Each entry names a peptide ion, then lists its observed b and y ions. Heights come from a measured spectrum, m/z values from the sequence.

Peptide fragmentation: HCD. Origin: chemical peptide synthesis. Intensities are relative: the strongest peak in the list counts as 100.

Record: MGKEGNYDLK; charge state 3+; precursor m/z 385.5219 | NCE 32
147.113	81	y1
189.069	2	b2
260.197	100	y2
269.647	1	y4^2+
317.164	2	b3
375.224	27	y3
483.748	4	y8^2+
503.228	6	b5
512.259	10	y9^2+
538.287	19	y4
617.271	3	b6
652.330	4	y5
709.352	24	y6
780.334	1	b7
838.394	35	y7

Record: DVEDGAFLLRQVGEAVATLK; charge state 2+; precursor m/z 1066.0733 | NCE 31
147.113	34	y1
215.103	12	b2
260.197	34	y2
344.145	2	b3
361.245	45	y3
432.282	38	y4
459.172	2	b4
516.194	5	b5
531.350	14	y5
587.231	14	b6
602.387	17	y6
622.817	10	b11^2+
672.351	8	b12^2+
699.427	2	y13^2+
700.862	8	b13^2+
731.430	2	y7
734.299	12	b7
765.383	37	b14^2+
772.962	5	y14^2+
788.451	12	y8
800.902	37	b15^2+
808.480	2	y15^2+
836.991	100	y16^2+
847.383	8	b8
850.436	11	b16^2+
885.955	8	b17^2+
887.520	6	y9
894.504	19	y17^2+
936.479	4	b18^2+
959.026	11	y18^2+
960.467	5	b9
1008.560	31	y19^2+
1015.578	5	y10
1116.568	12	b10
1171.679	7	y11
1244.627	12	b11
1284.763	8	y12
1343.695	30	b12
1397.848	6	y13
1400.717	8	b13
1529.759	22	b14
1544.916	5	y14
1600.797	20	b15
1699.865	25	b16
1770.902	21	b17
1788.001	2	y17
1871.950	10	b18
1985.034	8	b19

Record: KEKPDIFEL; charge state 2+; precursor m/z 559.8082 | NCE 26
132.102	28	y1
242.150	2	b4^2+
258.145	7	b2
261.145	23	y2
386.240	23	b3
408.213	18	y3
429.740	18	b7^2+
494.261	100	b8^2+
598.320	16	b5
711.404	43	b6
733.377	22	y6
858.472	97	b7
861.472	16	y7
987.515	36	b8
990.514	23	y8

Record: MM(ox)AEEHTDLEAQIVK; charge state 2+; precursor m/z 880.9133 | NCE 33
147.113	75	y1
246.181	100	y2
279.083	66	b2
350.120	41	b3
359.265	40	y3
479.163	24	b4
487.324	13	y4
537.715	17	b9^2+
558.361	40	y5
577.314	23	y10^2+
602.236	73	b10^2+
608.205	10	b5
637.755	44	b11^2+
687.404	19	y6
701.784	58	b12^2+
706.357	17	y12^2+
741.875	47	y13^2+
745.264	22	b6
758.326	15	b13^2+
800.488	26	y7
815.393	29	y14^2+
846.312	8	b7
915.515	38	y8
961.339	21	b8
1016.562	62	y9
1074.423	27	b9
1153.621	63	y10
1203.466	35	b10
1274.503	53	b11
1282.664	39	y11
1402.561	54	b12
1411.706	20	y12
1482.743	25	y13
1515.645	16	b13

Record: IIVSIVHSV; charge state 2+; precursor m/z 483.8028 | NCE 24
118.086	1	y1
205.118	1	y2
227.175	49	b2
326.244	5	b3
342.177	10	y3
370.719	5	y7^2+
413.276	2	b4
427.261	2	y8^2+
441.246	6	y4
554.330	5	y5
641.362	31	y6
740.430	100	y7
853.514	9	y8

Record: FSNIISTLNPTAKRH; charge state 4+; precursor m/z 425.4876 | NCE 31
147.429	2	y3^3+
156.077	74	y1
235.108	10	b2
306.682	4	y5^2+
312.178	8	y2
349.151	82	b3
355.209	48	y6^2+
412.230	39	y7^2+
413.239	2	y11^3+
440.273	8	y3
462.235	45	b4
468.772	24	y8^2+
511.310	10	y4
519.296	22	y9^2+
562.812	100	y10^2+
575.319	2	b5
612.358	13	y5
619.354	3	y11^2+
694.383	2	b13^2+
709.410	97	y6
823.453	27	y7
936.537	5	y8

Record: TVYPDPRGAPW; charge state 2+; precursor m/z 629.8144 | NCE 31
201.123	38	b2
205.097	1	y1
302.150	11	y2
342.185	1	y6^2+
364.187	5	b3
448.225	40	y8^2+
529.756	27	y9^2+
586.310	1	y5
683.362	100	y6
798.389	5	y7
895.442	33	y8
957.479	3	b9
1058.505	16	y9

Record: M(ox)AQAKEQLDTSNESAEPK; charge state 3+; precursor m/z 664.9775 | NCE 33
147.113	18	y1
219.080	15	b2
244.166	100	y2
347.138	14	b3
373.208	7	y3
402.189	9	b7^2+
418.175	7	b4
444.245	10	y4
516.245	9	b9^2+
531.277	25	y5
660.320	14	y6
675.313	7	b6
774.363	25	y7
788.378	8	y14^2+
803.372	19	b7
823.897	7	y15^2+
861.395	33	y8
962.443	29	y9
1077.469	27	y10
1190.554	6	y11

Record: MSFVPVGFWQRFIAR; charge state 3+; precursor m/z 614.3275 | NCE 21
219.080	6	b2
366.148	12	b3
465.217	10	b4
590.822	2	y9^2+
640.357	1	y10^2+
661.338	1	b6
688.883	100	y11^2+
738.417	12	y12^2+
811.951	24	y13^2+
855.467	18	y14^2+

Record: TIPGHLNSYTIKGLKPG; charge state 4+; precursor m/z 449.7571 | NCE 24
173.092	5	y2
215.139	8	b2
300.197	1	y6^2+
356.739	1	y7^2+
407.263	1	y8^2+
471.293	2	y5
476.605	6	y13^3+
495.612	3	y14^3+
499.280	1	b14^3+
527.963	100	y15^3+
532.311	1	y10^2+
589.332	2	y11^2+
599.388	1	y6
645.874	2	y12^2+
742.915	1	y14^2+
983.495	1	b9

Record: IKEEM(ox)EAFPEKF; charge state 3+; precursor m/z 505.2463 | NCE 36
166.086	8	y1
242.186	9	b2
250.639	1	b4^2+
260.642	34	y4^2+
294.181	99	y2
324.157	8	b5^2+
334.176	5	y5^2+
369.695	4	y6^2+
371.229	6	b3
388.678	12	b6^2+
423.224	18	y3
434.216	3	y7^2+
500.271	6	b4
520.277	100	y4
647.307	11	b5
667.345	27	y5
700.824	1	y11^2+
738.382	3	y6
776.349	20	b6
847.387	13	b7
867.425	1	y7
994.455	1	b8

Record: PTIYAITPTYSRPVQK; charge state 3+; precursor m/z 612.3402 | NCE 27
147.113	14	y1
199.108	65	b2
275.171	3	y2
312.192	27	b3
357.716	2	y6^2+
439.248	3	y7^2+
471.293	5	y4
475.255	13	b4
489.772	2	y8^2+
538.298	75	y9^2+
546.292	23	b5
588.822	56	y10^2+
645.364	40	y11^2+
659.376	14	b6
680.883	59	y12^2+
682.864	2	b12^2+
731.390	2	b13^2+
760.424	7	b7
762.414	100	y13^2+
818.956	57	y14^2+
869.480	32	y15^2+
877.489	7	y7
978.537	5	y8
1075.589	39	y9
1176.637	15	y10
1289.721	2	y11